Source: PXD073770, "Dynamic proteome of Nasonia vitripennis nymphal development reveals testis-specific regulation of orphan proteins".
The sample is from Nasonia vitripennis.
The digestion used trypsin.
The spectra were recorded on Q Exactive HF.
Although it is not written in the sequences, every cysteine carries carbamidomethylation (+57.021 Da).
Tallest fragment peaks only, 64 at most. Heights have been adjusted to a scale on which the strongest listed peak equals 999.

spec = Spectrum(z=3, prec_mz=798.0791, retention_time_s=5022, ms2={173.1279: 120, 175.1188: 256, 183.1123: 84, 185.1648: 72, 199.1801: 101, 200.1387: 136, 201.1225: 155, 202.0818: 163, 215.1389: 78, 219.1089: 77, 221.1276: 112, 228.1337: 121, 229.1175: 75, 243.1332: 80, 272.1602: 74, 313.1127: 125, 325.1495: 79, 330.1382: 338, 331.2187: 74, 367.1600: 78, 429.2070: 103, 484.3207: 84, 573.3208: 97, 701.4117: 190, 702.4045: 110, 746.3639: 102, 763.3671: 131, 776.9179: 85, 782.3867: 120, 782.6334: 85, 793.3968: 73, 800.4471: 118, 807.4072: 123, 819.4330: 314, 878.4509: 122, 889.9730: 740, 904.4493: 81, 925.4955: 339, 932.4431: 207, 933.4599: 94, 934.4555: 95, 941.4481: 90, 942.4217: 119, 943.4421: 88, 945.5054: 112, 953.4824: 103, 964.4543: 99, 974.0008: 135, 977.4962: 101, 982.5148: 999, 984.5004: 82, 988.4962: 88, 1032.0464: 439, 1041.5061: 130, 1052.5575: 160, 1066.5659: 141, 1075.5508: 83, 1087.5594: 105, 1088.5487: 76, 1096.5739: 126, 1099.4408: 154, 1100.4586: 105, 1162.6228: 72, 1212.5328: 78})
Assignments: [(175.12, "y1+"), (331.22, "y2+"), (701.41, "y6+"), (776.92, "y13++"), (889.97, "y15++"), (925.50, "y16++"), (982.51, "y17++"), (1032.05, "y18++"), (202.08, "b2+"), (330.14, "b3+"), (429.21, "b4+"), (974.00, "y17-NH3++"), (1087.56, "y19-NH3++"), (313.11, "b3-NH3+"), (173.13, "internal IS-CO"), (183.11, "internal IS-H2O"), (200.14, "internal QV-CO"), (201.12, "internal IS"), (228.13, "internal QV"), (229.12, "internal DL")]
Likeliest peptide: SNQVNAPEYLFLISDLAGERR
Probability correct: 0.90
Calculated mass: 2391.2183 Da | Bond coverage: 9 of 20 | Precursor neutral mass: 2391.215 Da | Order taken from the database: S1-N2, P7-E8, Y9-D15, L16-E19